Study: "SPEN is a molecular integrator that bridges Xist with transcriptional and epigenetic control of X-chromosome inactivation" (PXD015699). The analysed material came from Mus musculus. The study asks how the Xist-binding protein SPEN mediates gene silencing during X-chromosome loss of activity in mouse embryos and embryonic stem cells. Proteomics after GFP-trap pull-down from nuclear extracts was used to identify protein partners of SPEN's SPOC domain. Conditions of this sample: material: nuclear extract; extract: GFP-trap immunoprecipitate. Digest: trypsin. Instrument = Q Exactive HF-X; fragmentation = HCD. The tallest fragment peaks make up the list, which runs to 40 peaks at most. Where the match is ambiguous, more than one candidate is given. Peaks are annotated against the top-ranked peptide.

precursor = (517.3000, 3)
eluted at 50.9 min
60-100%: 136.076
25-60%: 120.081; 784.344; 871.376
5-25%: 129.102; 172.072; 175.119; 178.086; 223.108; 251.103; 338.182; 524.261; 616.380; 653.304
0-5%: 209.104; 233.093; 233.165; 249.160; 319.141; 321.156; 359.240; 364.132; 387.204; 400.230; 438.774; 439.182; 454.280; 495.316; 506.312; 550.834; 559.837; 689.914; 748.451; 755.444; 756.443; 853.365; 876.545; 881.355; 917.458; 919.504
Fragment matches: 175.119 = y1 +R | 359.240 = y3 +LA | 506.312 = y4 +F | 748.451 = y6 +NK | 876.545 = y7 +K | 438.774 = y7²⁺ | 495.316 = y8²⁺ +I | 559.837 = y9²⁺ +E | 616.380 = y10²⁺ +L | 689.914 = y11²⁺ +F | 172.072 = b2 +GN | 319.141 = b3 +F | 550.834 = y9-H2O²⁺ | 120.081 = immonium F
Candidate peptides: {"GNFLEIKNKFLAR": "99%"}
Elemental formula: C72H116N20O18
Share of listed intensity explained: 23%
Bond coverage: 9 of 12
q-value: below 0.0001
Protein's organism: Mus musculus
Measured neutral mass: 1548.878 Da